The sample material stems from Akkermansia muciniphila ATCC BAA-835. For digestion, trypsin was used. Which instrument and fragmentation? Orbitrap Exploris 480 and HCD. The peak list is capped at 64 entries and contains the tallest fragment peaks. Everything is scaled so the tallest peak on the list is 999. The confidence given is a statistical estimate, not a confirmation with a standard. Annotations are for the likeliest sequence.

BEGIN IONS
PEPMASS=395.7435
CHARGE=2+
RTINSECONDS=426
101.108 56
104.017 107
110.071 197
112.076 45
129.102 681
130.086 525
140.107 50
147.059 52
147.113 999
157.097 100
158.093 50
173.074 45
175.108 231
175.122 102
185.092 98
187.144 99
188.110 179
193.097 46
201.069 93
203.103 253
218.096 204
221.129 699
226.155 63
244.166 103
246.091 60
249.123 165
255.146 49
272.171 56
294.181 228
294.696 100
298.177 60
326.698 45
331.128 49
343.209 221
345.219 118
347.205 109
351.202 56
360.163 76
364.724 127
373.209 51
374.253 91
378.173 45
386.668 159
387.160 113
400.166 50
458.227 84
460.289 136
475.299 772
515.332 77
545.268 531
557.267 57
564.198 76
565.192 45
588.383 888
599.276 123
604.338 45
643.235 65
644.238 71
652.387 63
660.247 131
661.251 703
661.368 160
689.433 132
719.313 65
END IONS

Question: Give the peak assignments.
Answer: 101.11 imm. K, 129.10 y1-H2O+, 130.09 y1-NH3+, 147.11 y1+, 175.11 a2+, 185.09 b2-H2O+, 203.10 b2+, 294.70 y5++, 298.18 b3-H2O+, 345.22 y6++, 374.25 y3+, 475.30 y4+, 588.38 y5+, 689.43 y6+

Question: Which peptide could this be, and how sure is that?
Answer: {"TTITARK": 0.99}

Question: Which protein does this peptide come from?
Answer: beta-galactosidase (Amuc_0824, B2UQC2), residues 902 to 908.

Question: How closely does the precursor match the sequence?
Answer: The m/z should be 395.7427 in theory, so the error is +2.0 ppm.

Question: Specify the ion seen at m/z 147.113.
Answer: m/z 147.113 is due to y1+, that is, the last residue (K), charge 1+.